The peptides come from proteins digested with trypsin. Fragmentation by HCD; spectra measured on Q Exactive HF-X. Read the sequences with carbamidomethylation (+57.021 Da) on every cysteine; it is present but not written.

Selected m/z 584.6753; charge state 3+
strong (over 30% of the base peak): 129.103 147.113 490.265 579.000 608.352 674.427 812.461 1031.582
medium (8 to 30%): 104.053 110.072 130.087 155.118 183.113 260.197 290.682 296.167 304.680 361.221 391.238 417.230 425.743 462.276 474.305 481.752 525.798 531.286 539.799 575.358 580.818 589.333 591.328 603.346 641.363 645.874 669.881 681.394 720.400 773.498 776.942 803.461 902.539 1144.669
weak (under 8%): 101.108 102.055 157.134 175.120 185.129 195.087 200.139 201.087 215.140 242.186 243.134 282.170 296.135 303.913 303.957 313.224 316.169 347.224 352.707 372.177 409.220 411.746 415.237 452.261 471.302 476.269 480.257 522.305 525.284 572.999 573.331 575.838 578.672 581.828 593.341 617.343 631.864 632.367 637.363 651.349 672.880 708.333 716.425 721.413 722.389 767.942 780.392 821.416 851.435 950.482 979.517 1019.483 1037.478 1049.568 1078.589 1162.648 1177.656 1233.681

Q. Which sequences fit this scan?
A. KALTGHLEEVVLAMLK
Certainty: firm
Other possibilities: n/a

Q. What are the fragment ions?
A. 101.108 = a1+, 102.055 = Imm-E, 104.053 = Imm-M, 110.072 = Imm-H, 129.103 = y1-H2O+, 130.087 = y1-NH3+, 147.113 = y1+, 157.134 = internal AL-CO, 183.113 = b2-NH3+, 185.129 = internal AL, 195.087 = internal GH, 200.139 = b2+, 215.140 = internal LT, 242.186 = y2-H2O+, 243.134 = internal LE, 260.197 = y2+, 296.135 = internal TGH, 296.167 = b6-NH3++, 304.680 = b6++, 313.224 = b3+, 316.169 = internal LAM, 352.707 = b7-NH3++, 361.221 = b7++, 372.177 = internal LEE, 391.238 = y3+, 409.220 = internal LTGH, 415.237 = internal VLAM, 417.230 = b8-NH3++, 425.743 = b8++, 462.276 = y4+, 481.752 = b9-NH3++, 490.265 = b9++, 531.286 = b10-NH3++, 539.799 = b10++, 575.358 = y5+, 578.672 = parent-H2O+++, 579.000 = parent-NH3+++, 580.818 = b11-NH3++, 589.333 = b11++, 591.328 = b6-NH3+, 608.352 = b6+, 637.363 = b12-NH3++, 641.363 = y11++, 645.874 = b12++, 669.881 = y12++, 672.880 = b13-NH3++, 674.427 = y6+, 681.394 = b13++, 720.400 = y13++, 767.942 = y14-H2O++, 773.498 = y7+, 776.942 = y14++, 803.461 = b15++, 812.461 = y15++, 902.539 = y8+, 979.517 = b9+, 1031.582 = y9+, 1078.589 = b10+, 1144.669 = y10+, 1177.656 = b11+

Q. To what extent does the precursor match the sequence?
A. The computed m/z is 584.6745; the error is therefore +1.5 ppm.